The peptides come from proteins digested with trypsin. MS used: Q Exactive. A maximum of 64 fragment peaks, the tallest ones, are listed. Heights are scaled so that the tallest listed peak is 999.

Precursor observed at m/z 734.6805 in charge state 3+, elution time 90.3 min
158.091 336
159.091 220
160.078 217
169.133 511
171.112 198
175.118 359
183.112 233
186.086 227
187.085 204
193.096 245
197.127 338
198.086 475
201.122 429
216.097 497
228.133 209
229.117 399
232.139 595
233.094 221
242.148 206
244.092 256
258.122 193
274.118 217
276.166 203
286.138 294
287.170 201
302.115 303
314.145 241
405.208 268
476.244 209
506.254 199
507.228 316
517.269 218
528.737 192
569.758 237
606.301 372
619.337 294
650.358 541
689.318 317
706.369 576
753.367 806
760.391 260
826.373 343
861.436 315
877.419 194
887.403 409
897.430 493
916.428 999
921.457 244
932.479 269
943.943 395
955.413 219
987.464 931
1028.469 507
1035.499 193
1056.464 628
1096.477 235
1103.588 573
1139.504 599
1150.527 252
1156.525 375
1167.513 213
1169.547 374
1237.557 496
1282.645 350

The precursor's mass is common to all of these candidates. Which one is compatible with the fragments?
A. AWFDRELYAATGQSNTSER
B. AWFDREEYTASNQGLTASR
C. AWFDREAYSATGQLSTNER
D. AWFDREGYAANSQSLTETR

Option D. Number of matched b and y ions: 2 for A, 2 for B, 2 for C and 11 for D.

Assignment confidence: secure
Fragment assignments:
158.091 y1-NH3
159.091 imm. W
175.118 y1
258.122 b2
276.166 y2
405.208 y3
506.254 y4
619.337 y5
706.369 y6
921.457 y8
955.413 b17-NH3++
1035.499 y9
1096.477 b9
1167.513 b10